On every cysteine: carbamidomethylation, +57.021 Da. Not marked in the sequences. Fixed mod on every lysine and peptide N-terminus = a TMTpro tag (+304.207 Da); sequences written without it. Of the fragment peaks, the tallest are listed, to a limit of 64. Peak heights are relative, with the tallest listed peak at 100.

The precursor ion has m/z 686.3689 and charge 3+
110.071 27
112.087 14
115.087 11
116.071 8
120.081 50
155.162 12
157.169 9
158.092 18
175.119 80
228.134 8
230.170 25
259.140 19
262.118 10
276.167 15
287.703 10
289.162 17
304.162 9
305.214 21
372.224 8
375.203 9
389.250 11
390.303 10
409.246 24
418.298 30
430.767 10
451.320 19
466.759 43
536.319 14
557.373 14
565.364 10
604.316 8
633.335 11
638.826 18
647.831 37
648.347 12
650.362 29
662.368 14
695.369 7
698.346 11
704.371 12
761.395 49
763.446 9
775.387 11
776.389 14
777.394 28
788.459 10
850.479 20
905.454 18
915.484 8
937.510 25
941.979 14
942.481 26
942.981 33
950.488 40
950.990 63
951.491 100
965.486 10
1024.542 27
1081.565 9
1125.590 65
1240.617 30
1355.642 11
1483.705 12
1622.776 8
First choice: IRQDDTSSSINFLTR (prob. 99%)
PTMs: only the fixed ones | Elemental formula: C81[13C]7H146N24[15N]2O30 | Mass error: -1.2 ppm | Intensity explained: 58% | Bonds covered: 14 of 14 | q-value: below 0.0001 | Source protein: DNA polymerase beta (POLB, P06746) | Residues: 88-102 | Protein's organism: Homo sapiens | Order not fixed by the main ion series: none
Peak labels: 175.119 = y1 | 276.167 = y2 | 389.250 = y3 | 536.319 = y4 | 650.362 = y5 | 763.446 = y6 | 850.479 = y7 | 937.510 = y8 | 1024.542 = y9 | 1125.590 = y10 | 1240.617 = y11 | 1355.642 = y12 | 1483.705 = y13 | 418.298 = b1 | 287.703 = b2 2+ | 409.246 = b4 2+ | 466.759 = b5 2+ | 604.316 = b8 2+ | 647.831 = b9 2+ | 704.371 = b10 2+ | 761.395 = b11 2+ | 158.092 = y1-NH3 | 259.140 = y2-NH3 | 372.224 = y3-NH3 | 633.335 = y5-NH3 | 1622.776 = y14-NH3 | 557.373 = b2-NH3 | 915.484 = b5-NH3 | 638.826 = b9-H2O 2+ | 695.369 = b10-H2O 2+ | 390.303 = a1 | 228.134 = int(IN) | 262.118 = int(NF) | 375.203 = int(INF) | 112.087 = Imm-R-NH3 | 120.081 = Imm-F | 305.214 = cleaved tag

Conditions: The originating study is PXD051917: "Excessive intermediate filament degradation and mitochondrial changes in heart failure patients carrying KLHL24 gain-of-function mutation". Organism of origin: Homo sapiens. Digestion protease: trypsin. Instrument: Orbitrap Exploris 480 (fragmentation by HCD).